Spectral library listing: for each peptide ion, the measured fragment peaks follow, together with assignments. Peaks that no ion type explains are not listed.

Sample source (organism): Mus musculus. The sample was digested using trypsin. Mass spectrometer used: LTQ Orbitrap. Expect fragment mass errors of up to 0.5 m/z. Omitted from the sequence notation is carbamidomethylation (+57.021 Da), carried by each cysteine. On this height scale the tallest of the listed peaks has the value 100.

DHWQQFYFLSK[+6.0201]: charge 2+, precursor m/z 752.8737
253.16 19 b2
421.19 5 b3-H2O
439.12 20 b3
500.35 8 y4
567.22 6 b4
626.81 5 y9^2+
677.16 5 b5-H2O
695.18 49 b5
696.05 10 b5 isotope
743.70 100 precursor-H2O^2+
810.38 13 y6
824.31 7 b6-H2O
921.29 5 y7-NH3
938.19 18 y7
1005.31 19 b7
1006.35 6 b7 isotope
1049.47 8 y8-NH3
1066.22 34 y8
1152.30 11 b8
1153.44 4 b8 isotope
1235.62 5 y9-NH3
1252.50 58 y9
1253.52 16 y9 isotope
1265.34 14 b9
1266.27 6 b9 isotope
Conf.: almost certain, 99%

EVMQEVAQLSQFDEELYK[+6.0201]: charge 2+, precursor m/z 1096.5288
802.28 34 y6
915.20 22 b8
949.43 34 y7
1011.49 22 b9-NH3
1028.36 73 b9
1077.31 51 y8
1164.38 100 y9
1243.41 28 b11
1277.57 38 y10
1278.51 25 y10 isotope
1390.47 30 b12
1391.55 28 b12 isotope
1405.68 23 y11
1476.77 37 y12
1575.51 25 y13
1617.73 27 b14-NH3
1618.72 25 b14-NH3 isotope
1876.67 26 b16
Conf.: almost certain, 99%

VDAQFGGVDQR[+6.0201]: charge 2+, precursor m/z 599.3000
215.21 8 b2
309.32 23 y2
414.30 9 b4
424.31 15 y3
492.25 15 y9^2+
523.42 9 y4
543.19 5 b5-H2O
562.41 13 y5-H2O
580.36 30 y5
589.96 100 precursor-H2O^2+
619.22 6 y6-H2O
637.32 61 y6
774.41 11 b8
784.28 62 y7
912.41 8 y8
983.56 9 y9
Conf.: almost certain, 99%

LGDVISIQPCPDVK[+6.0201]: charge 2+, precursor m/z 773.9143
357.14 7 a4
385.07 9 b4
498.15 18 b5
567.21 25 b6-H2O
585.32 5 b6
680.32 27 b7-H2O
698.17 19 b7
717.44 3 y13^2+
721.26 100 y6
826.35 36 b8
827.37 4 b8 isotope
831.36 14 y7-H2O
849.48 25 y7
962.41 17 y8
1049.46 61 y9
1065.51 6 b10-H2O
1162.43 20 y10
1295.54 11 b12
Conf.: almost certain, 99%